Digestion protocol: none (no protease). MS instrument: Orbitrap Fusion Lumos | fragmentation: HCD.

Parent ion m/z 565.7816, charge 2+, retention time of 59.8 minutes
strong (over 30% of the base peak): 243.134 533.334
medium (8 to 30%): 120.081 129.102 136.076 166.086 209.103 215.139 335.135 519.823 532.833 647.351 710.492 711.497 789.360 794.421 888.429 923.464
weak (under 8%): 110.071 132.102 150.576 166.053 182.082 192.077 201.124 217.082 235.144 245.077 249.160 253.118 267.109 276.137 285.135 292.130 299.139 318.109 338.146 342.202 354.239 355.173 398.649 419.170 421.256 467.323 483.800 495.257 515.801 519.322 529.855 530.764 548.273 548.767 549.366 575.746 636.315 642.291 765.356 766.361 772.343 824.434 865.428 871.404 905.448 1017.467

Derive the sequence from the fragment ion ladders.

The precursor has m/z 565.7816 and charge 2+, which gives a neutral mass of 1129.549 Da.

y ions in order from the C-terminus, measured from water plus a proton (19.018):
y1 166.086: +147.068 = F
y2 253.118: +87.032 = S
y4 495.257: +242.139 = a gap that could be E + L/I, or K + N
y5 642.291: +147.034 = M(+15.99)
y6 789.360: +147.069 = F
y7 888.429: +99.069 = V
y8 1017.467: +129.038 = E
The gap from the last y ion to the whole peptide (MH+) is 113.09, which corresponds to L/I

Take a proton (1.007) as the start and read the b series from the N-terminus:
b2 243.134: +242.127 = a gap that could be E + L/I, or K + N
b3 342.202: +99.068 = V

From these steps alone: LEVFM(+15.99)<242.139>SF. Read L as L or I.

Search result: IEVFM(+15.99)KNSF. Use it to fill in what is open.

242.139: KN, 242.138 by calculation
Peptide mass: 1129.548 Da (calculated).

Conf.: confident
Fragment matches: 120.081 -> immonium F | 166.086 -> y1 | 215.139 -> a2 | 243.134 -> b2 | 253.118 -> y2 | 342.202 -> b3 | 495.257 -> y4 | 642.291 -> y5 | 789.360 -> y6 | 824.434 -> y7-CH4SO | 871.404 -> y7-NH3 | 888.429 -> y7 | 1017.467 -> y8